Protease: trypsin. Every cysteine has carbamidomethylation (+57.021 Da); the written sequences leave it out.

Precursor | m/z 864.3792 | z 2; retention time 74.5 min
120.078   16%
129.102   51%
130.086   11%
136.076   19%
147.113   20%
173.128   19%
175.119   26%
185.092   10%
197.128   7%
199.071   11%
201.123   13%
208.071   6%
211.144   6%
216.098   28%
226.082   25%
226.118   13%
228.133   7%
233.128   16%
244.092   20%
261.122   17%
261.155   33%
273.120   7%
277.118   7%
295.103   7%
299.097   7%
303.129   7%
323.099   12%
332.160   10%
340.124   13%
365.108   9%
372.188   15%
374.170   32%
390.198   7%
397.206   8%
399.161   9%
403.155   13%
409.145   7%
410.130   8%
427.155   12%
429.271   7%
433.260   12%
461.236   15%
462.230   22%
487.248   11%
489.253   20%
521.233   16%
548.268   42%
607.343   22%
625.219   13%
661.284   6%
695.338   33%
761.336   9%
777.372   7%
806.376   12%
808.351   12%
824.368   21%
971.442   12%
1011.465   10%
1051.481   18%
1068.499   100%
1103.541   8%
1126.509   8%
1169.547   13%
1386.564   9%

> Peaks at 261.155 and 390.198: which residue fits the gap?
For a gap of 129.043, the match is glutamate (E), with residue mass 129.043.

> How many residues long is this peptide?
15 residues long.

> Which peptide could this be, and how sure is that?
ENNSNTPFEFSAENK, 99%

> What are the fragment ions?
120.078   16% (immonium F)
129.102   51% (y1-H2O)
130.086   11% (y1-NH3)
136.076   19% (?)
147.113   20% (y1)
173.128   19% (?)
175.119   26% (?)
185.092   10% (?)
197.128   7% (?)
199.071   11% (?)
201.123   13% (?)
208.071   6% (?)
211.144   6% (?)
216.098   28% (a2)
226.082   25% (b2-H2O)
226.118   13% (?)
228.133   7% (?)
233.128   16% (?)
244.092   20% (b2)
261.122   17% (?)
261.155   33% (y2)
273.120   7% (?)
277.118   7% (int(FE))
295.103   7% (?)
299.097   7% (?)
303.129   7% (int(SNT))
323.099   12% (?)
332.160   10% (?)
340.124   13% (b3-H2O)
365.108   9% (?)
372.188   15% (y3-H2O)
374.170   32% (int(PFE))
390.198   7% (y3)
397.206   8% (?)
399.161   9% (?)
403.155   13% (?)
409.145   7% (?)
410.130   8% (?)
427.155   12% (b4-H2O)
429.271   7% (?)
433.260   12% (?)
461.236   15% (y4)
462.230   22% (?)
487.248   11% (?)
489.253   20% (?)
521.233   16% (?)
548.268   42% (y5)
607.343   22% (?)
625.219   13% (?)
661.284   6% (?)
695.338   33% (y6)
761.336   9% (?)
777.372   7% (?)
806.376   12% (?)
808.351   12% (?)
824.368   21% (?)
971.442   12% (y8)
1011.465   10% (?)
1051.481   18% (y9-NH3)
1068.499   100% (y9)
1103.541   8% (?)
1126.509   8% (?)
1169.547   13% (y10)
1386.564   9% (?)

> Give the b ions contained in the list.
b2.

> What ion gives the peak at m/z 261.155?
It is y2 at m/z 261.155: the last 2 residues (NK), charge 1+.

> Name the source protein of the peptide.
Putative nadh-ubiquinone oxidoreductase 24 kD subunit (G4VK53), residues 40 to 54.

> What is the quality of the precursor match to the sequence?
The theoretical m/z is 864.3790, which gives an error of +0.2 ppm.